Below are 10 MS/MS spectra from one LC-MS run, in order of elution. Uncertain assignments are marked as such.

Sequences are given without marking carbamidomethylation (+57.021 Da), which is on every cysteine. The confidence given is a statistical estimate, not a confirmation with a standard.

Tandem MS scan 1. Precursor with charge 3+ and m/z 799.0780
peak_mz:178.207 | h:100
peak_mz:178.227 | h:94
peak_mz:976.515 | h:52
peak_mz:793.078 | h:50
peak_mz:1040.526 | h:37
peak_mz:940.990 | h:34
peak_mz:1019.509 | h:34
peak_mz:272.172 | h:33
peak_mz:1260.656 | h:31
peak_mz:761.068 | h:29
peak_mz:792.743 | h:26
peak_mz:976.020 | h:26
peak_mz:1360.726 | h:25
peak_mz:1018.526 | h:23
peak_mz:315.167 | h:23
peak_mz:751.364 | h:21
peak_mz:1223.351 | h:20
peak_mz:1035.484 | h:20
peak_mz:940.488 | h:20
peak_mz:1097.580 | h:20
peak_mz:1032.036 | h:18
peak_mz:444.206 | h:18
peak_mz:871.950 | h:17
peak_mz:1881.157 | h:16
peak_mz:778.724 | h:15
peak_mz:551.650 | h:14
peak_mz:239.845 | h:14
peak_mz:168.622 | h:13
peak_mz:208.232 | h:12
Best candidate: NSLEAHVFHVK[GG]GSLQEESLR via the M+1 peak
Certainty: highly likely, 90%
Other candidates: n/a
Modified residues: a diglycine remnant of ubiquitin on K11 | Elemental formula: C103H164N32O34 | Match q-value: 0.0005 | Protein's organism: Homo sapiens | Order not fixed by the main ion series: N1-L3, F8-H9, G12-R20
Interpreted peaks: {"315.17": "b3+", "444.21": "b4+", "751.36": "b7+", "792.74": "precursor-H2O+++", "793.08": "precursor-NH3+++", "871.95": "y14++", "940.49": "y15++", "940.99": "y15++ iso1", "976.02": "y16++", "976.52": "y16++ iso1", "1018.53": "y9+", "1032.04": "y17-NH3++", "1035.48": "b9+", "1040.53": "y17++", "1260.66": "y10+"}

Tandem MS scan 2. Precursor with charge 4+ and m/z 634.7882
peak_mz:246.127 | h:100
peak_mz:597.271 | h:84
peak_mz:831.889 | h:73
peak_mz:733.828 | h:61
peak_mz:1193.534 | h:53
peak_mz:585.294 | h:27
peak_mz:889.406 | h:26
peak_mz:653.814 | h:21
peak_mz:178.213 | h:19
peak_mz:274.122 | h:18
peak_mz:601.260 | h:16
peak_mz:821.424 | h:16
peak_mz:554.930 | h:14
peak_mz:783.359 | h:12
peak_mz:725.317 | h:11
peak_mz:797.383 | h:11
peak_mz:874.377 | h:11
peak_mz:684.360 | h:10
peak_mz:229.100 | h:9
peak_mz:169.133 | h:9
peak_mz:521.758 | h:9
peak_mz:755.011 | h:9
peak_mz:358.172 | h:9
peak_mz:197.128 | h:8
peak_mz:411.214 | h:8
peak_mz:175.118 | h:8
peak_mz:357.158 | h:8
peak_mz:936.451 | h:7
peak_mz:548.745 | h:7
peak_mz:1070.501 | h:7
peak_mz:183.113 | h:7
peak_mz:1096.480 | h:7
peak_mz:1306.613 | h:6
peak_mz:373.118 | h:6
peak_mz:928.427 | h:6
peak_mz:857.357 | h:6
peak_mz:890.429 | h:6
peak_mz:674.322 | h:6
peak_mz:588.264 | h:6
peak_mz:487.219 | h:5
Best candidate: CLGDAK[GG]DPVCLPCDHVHCLR
Certainty: almost certain, 99%
Other candidates: n/a
Modified residues: a diglycine remnant of ubiquitin on K6 | Elemental formula: C103H166N34O33S4 | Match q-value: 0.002 | Protein's organism: Homo sapiens | Order not fixed by the main ion series: C1-L2, G3-K6, H17-L19
Interpreted peaks: {"169.13": "int. PV-CO", "175.12": "y1+", "197.13": "int. PV", "246.13": "a2+", "274.12": "b2+", "357.16": "int. PVC", "358.17": "int. K[GG]D", "373.12": "int. PCD", "411.21": "y6++", "548.75": "y8++", "554.93": "y13+++", "585.29": "y4+", "588.26": "y9-H2O++", "597.27": "y9++", "653.81": "y10++", "684.36": "y5+", "725.32": "y11-NH3++", "733.83": "y11++", "755.01": "y18+++", "783.36": "y12++", "821.42": "y6+", "831.89": "y13++", "857.36": "b7-NH3+", "874.38": "b7+", "889.41": "y14++", "936.45": "y7+", "1070.50": "b9+", "1096.48": "y8+", "1193.53": "y9+", "1306.61": "y10+"}

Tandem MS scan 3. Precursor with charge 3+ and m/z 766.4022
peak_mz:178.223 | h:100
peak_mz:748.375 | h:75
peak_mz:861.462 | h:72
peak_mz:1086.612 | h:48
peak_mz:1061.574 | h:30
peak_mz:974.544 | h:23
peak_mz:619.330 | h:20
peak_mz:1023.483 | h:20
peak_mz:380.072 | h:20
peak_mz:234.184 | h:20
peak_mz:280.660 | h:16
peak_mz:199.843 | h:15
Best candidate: ILEAHQNVAQMSLIEAK[GG]MR via the M+1 peak
Certainty: highly likely, 90%
Other candidates: n/a
Modified residues: a diglycine remnant of ubiquitin on K17 | Elemental formula: C97H166N30O30S2 | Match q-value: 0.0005 | Protein's organism: Homo sapiens | Order not fixed by the main ion series: I1-M11, A16-R19
Interpreted peaks: {"619.33": "y4+", "748.38": "y5+", "861.46": "y6+", "974.54": "y7+", "1061.57": "y8+"}

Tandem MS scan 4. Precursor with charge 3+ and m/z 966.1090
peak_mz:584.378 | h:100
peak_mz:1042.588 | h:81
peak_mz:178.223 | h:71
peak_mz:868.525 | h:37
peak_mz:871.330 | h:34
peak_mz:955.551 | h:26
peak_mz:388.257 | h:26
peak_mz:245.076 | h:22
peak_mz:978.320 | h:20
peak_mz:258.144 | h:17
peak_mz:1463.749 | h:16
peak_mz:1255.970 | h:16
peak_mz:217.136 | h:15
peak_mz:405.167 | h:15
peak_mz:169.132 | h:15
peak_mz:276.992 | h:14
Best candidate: IMCCGGK[GG]SSEDATDDISSGNIPVLQK
Certainty: highly likely, 90%
Other candidates: n/a
Modified residues: a diglycine remnant of ubiquitin on K7 | Elemental formula: C116H194N34O46S3 | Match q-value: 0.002 | Protein's organism: Homo sapiens | Order not fixed by the main ion series: I1-C3, C4-D15, G19-I21, P22-V23, L24-K26
Interpreted peaks: {"217.14": "a2+", "245.08": "int. ED", "258.14": "y2-NH3+", "388.26": "y3+", "405.17": "b3+", "584.38": "y5+", "868.53": "y8+", "871.33": "b15++", "955.55": "y9+", "1042.59": "y10+"}

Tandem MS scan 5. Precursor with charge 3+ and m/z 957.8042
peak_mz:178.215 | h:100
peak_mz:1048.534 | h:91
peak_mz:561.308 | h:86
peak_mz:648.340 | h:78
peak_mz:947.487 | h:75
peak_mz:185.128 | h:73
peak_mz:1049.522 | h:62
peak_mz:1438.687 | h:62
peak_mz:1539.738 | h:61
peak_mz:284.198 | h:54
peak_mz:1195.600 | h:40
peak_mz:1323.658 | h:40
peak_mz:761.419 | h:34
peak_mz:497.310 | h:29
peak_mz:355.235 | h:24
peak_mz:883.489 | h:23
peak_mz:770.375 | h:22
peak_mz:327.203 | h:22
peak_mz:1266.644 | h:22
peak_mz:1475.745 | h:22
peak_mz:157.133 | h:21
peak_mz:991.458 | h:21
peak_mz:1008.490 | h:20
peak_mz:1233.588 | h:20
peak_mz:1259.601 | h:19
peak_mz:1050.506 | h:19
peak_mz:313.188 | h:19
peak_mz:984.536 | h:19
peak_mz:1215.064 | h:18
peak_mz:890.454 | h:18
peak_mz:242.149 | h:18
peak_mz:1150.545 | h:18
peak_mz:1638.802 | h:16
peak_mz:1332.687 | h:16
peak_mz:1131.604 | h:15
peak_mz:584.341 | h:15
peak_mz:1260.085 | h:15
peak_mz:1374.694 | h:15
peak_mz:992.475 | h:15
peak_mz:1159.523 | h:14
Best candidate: IAVAAQNCYK[GG]VTN[Deamidated]GAFTGEISPGM[Oxidation]IK
Certainty: highly likely, 90%
Other candidates: n/a
Modified residues: a diglycine remnant of ubiquitin on K10, deamidation on N13 and oxidation on M24 | Elemental formula: C124H199N33O41S2 | Protein's organism: Homo sapiens | Order not fixed by the main ion series: I1-A2, A5-Q6, N7-Y9, P22-K26
Interpreted peaks: {"157.13": "a2+", "185.13": "b2+", "242.15": "int. AVA", "284.20": "b3+", "313.19": "int. AVAA", "355.24": "b4+", "497.31": "y5-CH4SO+", "561.31": "y5+", "584.34": "y6-CH4SO+", "648.34": "y6+", "761.42": "y7+", "770.38": "y15++", "883.49": "y9-CH4SO+", "890.45": "y8+", "947.49": "y9+", "984.54": "y10-CH4SO+", "991.46": "b9+", "1048.53": "y10+", "1131.60": "y11-CH4SO+", "1150.55": "y20-H2O++", "1159.52": "y20++", "1195.60": "y11+", "1215.06": "y21-NH3++", "1233.59": "b10+", "1266.64": "y12+", "1323.66": "y13+", "1332.69": "b11+", "1374.69": "y14-CH4SO+", "1438.69": "y14+", "1475.75": "y15-CH4SO+", "1539.74": "y15+", "1638.80": "y16+"}

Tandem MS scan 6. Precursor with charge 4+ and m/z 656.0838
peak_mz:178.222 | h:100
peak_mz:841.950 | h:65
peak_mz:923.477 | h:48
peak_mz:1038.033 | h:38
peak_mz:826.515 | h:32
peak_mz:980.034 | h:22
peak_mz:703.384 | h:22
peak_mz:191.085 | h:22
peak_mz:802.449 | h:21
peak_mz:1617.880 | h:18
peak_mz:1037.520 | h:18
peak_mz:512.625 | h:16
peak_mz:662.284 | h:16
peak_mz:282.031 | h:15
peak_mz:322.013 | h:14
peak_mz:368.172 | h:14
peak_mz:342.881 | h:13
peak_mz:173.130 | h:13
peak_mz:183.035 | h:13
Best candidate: SMGGTLDLYSIDEHFQPK[GG]QIVK via the M+1 peak
Certainty: less likely, 35%
Other candidates: SMGGTLDLYSIDEHFQPKQIVK[GG] via the M+1 peak [less likely, 25%]
The doubt is over which residue is modified.
Interpreted peaks, taking the likeliest candidate: {"191.09": "a2+", "662.28": "b7+", "826.52": "y6+", "841.95": "y13++", "923.48": "y14++", "980.03": "y15++", "1037.52": "y16++"}

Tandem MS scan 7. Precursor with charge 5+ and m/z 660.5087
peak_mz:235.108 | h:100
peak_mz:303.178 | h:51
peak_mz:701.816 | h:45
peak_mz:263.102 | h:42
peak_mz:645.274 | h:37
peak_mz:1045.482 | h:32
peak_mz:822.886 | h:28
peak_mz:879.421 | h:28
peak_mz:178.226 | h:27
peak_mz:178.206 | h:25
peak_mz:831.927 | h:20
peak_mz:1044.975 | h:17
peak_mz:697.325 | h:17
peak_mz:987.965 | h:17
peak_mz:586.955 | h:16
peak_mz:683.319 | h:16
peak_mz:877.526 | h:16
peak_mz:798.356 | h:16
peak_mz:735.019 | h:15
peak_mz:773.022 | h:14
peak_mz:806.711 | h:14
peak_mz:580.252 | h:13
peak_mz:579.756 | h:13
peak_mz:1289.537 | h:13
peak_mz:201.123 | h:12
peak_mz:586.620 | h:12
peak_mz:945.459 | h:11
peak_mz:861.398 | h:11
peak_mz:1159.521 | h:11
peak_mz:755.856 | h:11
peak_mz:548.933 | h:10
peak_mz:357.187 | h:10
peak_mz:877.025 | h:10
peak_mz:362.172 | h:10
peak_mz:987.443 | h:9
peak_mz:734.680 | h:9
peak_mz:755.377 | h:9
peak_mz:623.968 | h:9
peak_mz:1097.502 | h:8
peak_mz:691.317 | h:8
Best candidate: DFVNK[GG]YTDLDSELK[GG]IMCTVDHQDQR
Certainty: more likely than not, 80%
Other candidates: n/a
Interpreted peaks: {"201.12": "int. TV", "235.11": "a2+", "263.10": "b2+", "303.18": "y2+", "357.19": "int. NK[GG]", "362.17": "b3+", "548.93": "y12+++", "579.76": "y9++", "580.25": "y9++ iso1", "586.62": "y13+++", "586.96": "y13+++ iso1", "645.27": "y10++", "683.32": "y5+", "701.82": "y11++", "734.68": "y17+++", "735.02": "y17+++ iso1", "773.02": "y18+++", "798.36": "y6+", "806.71": "y19+++", "822.89": "y12++", "879.42": "y13++", "1044.98": "y16++", "1045.48": "y16++ iso1", "1097.50": "b8+", "1289.54": "y10+"}

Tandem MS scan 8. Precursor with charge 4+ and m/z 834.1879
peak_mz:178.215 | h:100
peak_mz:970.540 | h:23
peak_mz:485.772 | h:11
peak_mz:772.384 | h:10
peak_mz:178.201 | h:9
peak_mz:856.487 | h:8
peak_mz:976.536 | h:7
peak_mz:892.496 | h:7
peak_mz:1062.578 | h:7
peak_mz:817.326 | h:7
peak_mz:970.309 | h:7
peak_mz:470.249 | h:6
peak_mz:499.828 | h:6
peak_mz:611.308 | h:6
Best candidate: LPDYK[GG]PYPMYPATTSLVNVVPK[GG]LNATGR
Certainty: less likely, 25%
Other candidates: n/a
Interpreted peaks: {"485.77": "y8++", "892.50": "y16++", "970.54": "y8+", "976.54": "y18++"}

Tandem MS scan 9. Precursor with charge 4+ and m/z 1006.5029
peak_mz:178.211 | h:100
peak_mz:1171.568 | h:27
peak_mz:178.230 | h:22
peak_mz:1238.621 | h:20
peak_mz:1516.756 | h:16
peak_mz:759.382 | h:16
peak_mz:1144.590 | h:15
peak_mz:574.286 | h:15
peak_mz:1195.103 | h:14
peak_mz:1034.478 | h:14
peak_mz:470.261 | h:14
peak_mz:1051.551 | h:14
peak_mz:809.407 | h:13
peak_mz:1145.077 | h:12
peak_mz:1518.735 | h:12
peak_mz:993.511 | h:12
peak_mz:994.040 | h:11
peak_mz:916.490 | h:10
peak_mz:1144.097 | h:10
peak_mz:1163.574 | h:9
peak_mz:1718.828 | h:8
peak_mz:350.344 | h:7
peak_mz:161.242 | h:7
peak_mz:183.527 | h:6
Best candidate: ILGQEGDASYLASEISTWDGVIVTPSEKAYEK[GG]PPEK via the M+1 peak
Certainty: less likely, 30%
Other candidates: ILGQEGDASYLASEISTWDGVIVTPSEK[GG]AYEKPPEK via the M+1 peak [less likely, 25%]
The doubt is over which residue is modified.
Interpreted peaks, taking the likeliest candidate: {"470.26": "y4+", "809.41": "y13++", "1034.48": "b10+", "1516.76": "y12+"}

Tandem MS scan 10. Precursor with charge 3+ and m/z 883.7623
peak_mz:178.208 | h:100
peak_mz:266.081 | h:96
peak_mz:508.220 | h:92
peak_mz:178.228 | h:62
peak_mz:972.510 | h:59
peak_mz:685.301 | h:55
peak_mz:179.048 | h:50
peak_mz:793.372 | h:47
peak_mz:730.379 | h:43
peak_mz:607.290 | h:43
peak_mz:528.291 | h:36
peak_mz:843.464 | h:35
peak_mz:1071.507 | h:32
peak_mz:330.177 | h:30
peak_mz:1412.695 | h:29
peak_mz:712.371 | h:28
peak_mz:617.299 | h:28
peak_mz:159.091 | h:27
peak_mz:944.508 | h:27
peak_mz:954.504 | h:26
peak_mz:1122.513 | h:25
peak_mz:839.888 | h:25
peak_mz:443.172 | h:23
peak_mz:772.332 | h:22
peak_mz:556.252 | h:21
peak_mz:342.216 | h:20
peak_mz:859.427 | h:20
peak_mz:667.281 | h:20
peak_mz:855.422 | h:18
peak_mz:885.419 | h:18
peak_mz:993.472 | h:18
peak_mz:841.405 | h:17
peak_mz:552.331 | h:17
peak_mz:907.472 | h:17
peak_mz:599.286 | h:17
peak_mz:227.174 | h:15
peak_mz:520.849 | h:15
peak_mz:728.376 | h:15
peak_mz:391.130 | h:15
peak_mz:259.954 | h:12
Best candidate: LLCETLLEPGCQLESLWVK[GG]SC
Certainty: almost certain, 99%
Other candidates: n/a
Modified residues: a diglycine remnant of ubiquitin on K19 | Elemental formula: C114H185N29O37S3 | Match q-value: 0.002 | Protein's organism: Homo sapiens | Order not fixed by the main ion series: C3-T5, P9-L13, S15-L16
Interpreted peaks: {"159.09": "immonium W", "179.05": "y1+", "227.17": "b2+", "266.08": "y2+", "330.18": "int. K[GG]S", "342.22": "int. VK[GG]", "391.13": "int. CET", "443.17": "int. PGCQ", "508.22": "y3+", "528.29": "int. WVK[GG]", "556.25": "int. PGCQL", "599.29": "b5-H2O+", "607.29": "y4+", "617.30": "b5+", "685.30": "int. PGCQLE", "712.37": "b6-H2O+", "730.38": "b6+", "793.37": "y5+", "843.46": "b7+", "944.51": "a8+", "954.50": "b8-H2O+", "972.51": "b8+", "993.47": "y7+", "1122.51": "y8+"}

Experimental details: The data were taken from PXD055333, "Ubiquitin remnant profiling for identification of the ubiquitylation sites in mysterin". Sample: Homo sapiens. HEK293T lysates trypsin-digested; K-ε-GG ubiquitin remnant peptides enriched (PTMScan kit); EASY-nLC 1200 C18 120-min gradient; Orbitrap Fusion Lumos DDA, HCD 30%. The peptides result from digestion with trypsin. Precursors were fragmented using HCD; instrument: Orbitrap Fusion Lumos.